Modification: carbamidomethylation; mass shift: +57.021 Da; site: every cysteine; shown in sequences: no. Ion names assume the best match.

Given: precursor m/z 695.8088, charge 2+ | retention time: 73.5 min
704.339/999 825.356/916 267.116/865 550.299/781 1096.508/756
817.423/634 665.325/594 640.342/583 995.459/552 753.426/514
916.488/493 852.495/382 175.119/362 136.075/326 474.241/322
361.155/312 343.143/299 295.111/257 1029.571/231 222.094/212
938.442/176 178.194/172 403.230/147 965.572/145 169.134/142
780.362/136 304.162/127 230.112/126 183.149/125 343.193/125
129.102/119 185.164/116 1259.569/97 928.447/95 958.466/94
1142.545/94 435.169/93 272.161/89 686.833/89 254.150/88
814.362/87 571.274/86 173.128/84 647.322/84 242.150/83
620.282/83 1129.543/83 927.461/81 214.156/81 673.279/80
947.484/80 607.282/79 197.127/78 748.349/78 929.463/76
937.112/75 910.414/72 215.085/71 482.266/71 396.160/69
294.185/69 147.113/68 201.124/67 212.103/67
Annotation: 825.356 is y6 | 267.116 is a2 | 550.299 is y4 | 1096.508 is y9 | 665.325 is y5 | 995.459 is y8 | 175.119 is y1 | 136.075 is Y immonium | 295.111 is b2 | 938.442 is y7 | 403.230 is y3 | 304.162 is y2 | 1259.569 is y10 | 435.169 is b4-18 | 272.161 is int. TGL | 254.150 is int. TGL-18 | 396.160 is b3
Peptide candidates:
1. MYTGLCN[Deamidated]FVER	0.99
Precursor mass error: -1.9 ppm | Protein match: Metalloproteinase inhibitor 3 (TIMP3, P35625) | Species: Homo sapiens | Precursor neutral mass: 1389.603 Da

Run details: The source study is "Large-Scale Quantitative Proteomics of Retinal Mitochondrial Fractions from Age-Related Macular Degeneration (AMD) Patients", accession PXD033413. The origin of the sample is Homo sapiens. Conditions of this sample: material: retinal pigment epithelium, organelle-enriched fraction; clinical group: early AMD (Minnesota Grading System stage 2). Digestion enzyme: trypsin. Data acquired on Orbitrap Fusion Lumos.